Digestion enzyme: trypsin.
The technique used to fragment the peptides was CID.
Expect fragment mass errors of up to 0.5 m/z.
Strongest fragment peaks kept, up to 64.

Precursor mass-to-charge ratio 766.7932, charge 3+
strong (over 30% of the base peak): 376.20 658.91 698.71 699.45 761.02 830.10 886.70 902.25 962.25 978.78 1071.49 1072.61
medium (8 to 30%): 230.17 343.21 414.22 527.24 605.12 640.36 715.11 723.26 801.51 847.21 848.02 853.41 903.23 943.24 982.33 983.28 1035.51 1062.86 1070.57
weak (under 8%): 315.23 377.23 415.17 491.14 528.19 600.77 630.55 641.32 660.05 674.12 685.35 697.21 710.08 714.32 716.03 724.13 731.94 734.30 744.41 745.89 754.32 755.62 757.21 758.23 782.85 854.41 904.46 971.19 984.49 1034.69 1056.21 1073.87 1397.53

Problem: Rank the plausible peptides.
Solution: [+229.1629]-LAILGGVEGK[+229.1629]PAENDK[+229.1629]
Estimated probability: 99%

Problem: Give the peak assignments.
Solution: b15^2 962.25, b10^2 698.71, y8^2 658.91, y12^2 830.10, y13^2 886.70, y15^2 978.78, y6 902.25, y1 376.20, prec-18^3 761.02, y14^2 943.24, y6 iso1 903.23, b4 640.36, b3 527.24, y11^2 801.51, b2 414.22, b1 343.21, b13^2 847.21, y9^2 723.26, b7 853.41, y3 605.12, b3 iso1 528.19, y9-18^2 714.32, y1 iso1 377.23, b4 iso1 641.32, b2 iso1 415.17, a1 315.23, b12^2 782.85, y4 734.30, b6 754.32, y2 491.14, b7 iso1 854.41

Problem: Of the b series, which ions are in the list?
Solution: b1, b2, b3, b4, b6, b7, b10, b12, b13 and b15.